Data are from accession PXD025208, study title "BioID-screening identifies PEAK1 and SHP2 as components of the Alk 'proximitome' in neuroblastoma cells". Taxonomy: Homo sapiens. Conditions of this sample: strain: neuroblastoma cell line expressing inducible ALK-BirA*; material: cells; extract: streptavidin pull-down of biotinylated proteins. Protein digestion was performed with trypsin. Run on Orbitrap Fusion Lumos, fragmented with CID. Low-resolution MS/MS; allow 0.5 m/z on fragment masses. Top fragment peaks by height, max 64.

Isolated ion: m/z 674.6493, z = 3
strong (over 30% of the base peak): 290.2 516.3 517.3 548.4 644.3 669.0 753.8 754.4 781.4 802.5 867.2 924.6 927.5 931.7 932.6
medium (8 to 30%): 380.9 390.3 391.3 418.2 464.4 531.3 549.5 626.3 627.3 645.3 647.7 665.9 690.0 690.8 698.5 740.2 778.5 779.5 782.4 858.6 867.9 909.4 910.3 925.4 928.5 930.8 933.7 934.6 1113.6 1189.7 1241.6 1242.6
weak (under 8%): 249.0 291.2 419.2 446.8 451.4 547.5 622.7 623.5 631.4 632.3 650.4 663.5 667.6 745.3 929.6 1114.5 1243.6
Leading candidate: [TMTpro]-IMTQC[Methylthio]WQHQPEDR
Chance of being right: 99%
Formula: C79[13C]7H133N23[15N]2O25S3; Calculated mass: 2020.9242 Da; Precursor mass error: +0.9 ppm; Bond coverage: 11 of 12; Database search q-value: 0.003; Protein: ALK tyrosine kinase receptor (ALK, Q9UM73); Residues: 1361-1373; Taxon: Homo sapiens
Matched peaks: y2 = 290.2, y6 2+ = 391.3, b1 = 418.2, b5 2+ = 464.4, y4 = 516.3, y4 isotope = 517.3, b2-H2O = 531.3, y8 2+ = 548.4, y9 2+ = 622.7, y5-H2O = 626.3, y5-NH3 = 627.3, y5 = 644.3, y5 isotope = 645.3, b3 = 650.4, precursor-H2O 3+ = 669.0, b8 2+ = 690.0, b9 2+ = 753.8, b4 = 778.5, b4 isotope = 779.5, y6 = 781.4, y6 isotope = 782.4, b10 2+ = 802.5, b11 2+ = 867.2, y7 or b5-H2O = 909.4, b12 2+ = 924.6, b5 = 927.5, b5 isotope = 928.5, b6 = 1113.6, b6 isotope = 1114.5, b7 = 1241.6